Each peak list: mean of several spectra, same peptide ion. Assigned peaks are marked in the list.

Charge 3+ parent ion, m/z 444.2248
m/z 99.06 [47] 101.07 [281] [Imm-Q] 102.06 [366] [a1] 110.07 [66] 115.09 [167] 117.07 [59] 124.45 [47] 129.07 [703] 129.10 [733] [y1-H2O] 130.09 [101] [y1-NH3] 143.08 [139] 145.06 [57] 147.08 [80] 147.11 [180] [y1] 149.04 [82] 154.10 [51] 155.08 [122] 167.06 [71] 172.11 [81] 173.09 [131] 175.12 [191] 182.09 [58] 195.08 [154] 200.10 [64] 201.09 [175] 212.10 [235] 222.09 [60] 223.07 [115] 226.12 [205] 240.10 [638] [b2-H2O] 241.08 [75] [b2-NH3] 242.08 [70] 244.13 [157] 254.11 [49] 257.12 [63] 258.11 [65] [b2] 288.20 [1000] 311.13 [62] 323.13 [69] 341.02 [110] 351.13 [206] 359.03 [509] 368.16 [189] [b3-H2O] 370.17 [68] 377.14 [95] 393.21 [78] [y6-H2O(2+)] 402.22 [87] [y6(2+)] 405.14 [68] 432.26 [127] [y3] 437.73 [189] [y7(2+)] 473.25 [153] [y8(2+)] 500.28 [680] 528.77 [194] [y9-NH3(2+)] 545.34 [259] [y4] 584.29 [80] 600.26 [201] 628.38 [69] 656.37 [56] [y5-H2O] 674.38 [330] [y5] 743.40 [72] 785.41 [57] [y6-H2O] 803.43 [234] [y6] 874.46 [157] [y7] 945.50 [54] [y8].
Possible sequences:
  EQQAAEELREK	99%
Chemical formula: C54H91N17O22; Calculated mass: 1329.6525 Da; Bonds covered: 8 of 10; Source protein: Tol-Pal system protein TolA (tolA, P19934); Location: 85-95; Organism: Escherichia coli

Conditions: The specimen is from Escherichia coli. The peptide ions were fragmented by HCD.